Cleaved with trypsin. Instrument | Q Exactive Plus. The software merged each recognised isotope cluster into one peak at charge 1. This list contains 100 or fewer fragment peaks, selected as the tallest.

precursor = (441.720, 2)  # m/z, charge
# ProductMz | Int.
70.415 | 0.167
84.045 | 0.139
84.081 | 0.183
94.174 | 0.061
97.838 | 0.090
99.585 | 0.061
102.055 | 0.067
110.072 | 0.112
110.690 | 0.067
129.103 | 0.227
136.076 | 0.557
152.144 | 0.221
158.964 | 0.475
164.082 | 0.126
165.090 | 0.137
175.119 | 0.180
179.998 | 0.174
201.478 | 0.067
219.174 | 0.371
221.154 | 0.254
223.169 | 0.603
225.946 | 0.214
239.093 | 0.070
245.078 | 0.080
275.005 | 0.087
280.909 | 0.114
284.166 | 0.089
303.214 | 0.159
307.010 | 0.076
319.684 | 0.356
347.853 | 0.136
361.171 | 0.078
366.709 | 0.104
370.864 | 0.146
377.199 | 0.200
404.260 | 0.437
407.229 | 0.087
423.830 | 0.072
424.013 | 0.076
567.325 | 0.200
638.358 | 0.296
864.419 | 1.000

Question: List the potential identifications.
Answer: EDAYTKR (very high)

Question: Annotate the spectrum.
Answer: y1 = 175.119, y2 = 303.214, y3 = 404.260, y4 = 567.325, y4^2+ = 284.166, y5 = 638.358, y5^2+ = 319.684, y6^2+ = 377.199, b2 = 245.078, a1 = 102.055, immonium E-H2O = 84.045, immonium K-NH3 = 84.081, immonium Y = 136.076

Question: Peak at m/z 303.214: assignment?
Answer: m/z 303.214 represents y2, namely the last 2 residues (KR), charge 1+.

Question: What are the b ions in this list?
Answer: b2.

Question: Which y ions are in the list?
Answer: y1, y2, y3, y4, y5 and y6.